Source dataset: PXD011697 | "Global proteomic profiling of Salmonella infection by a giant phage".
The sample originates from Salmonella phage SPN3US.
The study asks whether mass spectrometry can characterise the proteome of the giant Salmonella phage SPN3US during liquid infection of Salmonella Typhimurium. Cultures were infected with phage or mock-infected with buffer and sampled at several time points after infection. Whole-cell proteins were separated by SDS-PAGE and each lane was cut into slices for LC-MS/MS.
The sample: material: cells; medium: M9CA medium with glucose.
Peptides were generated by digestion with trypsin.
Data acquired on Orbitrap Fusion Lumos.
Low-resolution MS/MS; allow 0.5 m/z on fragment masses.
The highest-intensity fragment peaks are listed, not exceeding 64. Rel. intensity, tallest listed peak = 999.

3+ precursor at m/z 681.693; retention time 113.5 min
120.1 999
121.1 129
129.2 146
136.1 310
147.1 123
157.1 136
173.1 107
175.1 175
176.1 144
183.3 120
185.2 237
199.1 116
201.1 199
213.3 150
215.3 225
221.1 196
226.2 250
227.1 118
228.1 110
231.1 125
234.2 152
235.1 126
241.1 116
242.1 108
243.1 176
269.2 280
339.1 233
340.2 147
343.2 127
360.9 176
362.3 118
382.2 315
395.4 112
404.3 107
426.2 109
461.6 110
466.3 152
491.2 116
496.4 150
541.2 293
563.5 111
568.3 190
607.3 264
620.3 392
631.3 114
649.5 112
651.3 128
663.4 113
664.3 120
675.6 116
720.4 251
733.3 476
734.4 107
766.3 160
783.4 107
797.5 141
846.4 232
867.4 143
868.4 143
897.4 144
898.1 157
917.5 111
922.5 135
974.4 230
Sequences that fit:
1. (+26.02)-LELPQLSDFGALLEEQSK (prob. 80%)
Peak identities: 120.1 immonium F, 147.1 y1, 234.2 y2, 241.1 a2, 269.2 b2, 362.3 y3, 382.2 b3, 491.2 y4, 607.3 b5, 620.3 y5, 720.4 b6, 733.3 y6, 734.4 y6 iso1, 783.4 y14²⁺, 846.4 y7, 917.5 y8, 922.5 b8, 974.4 y9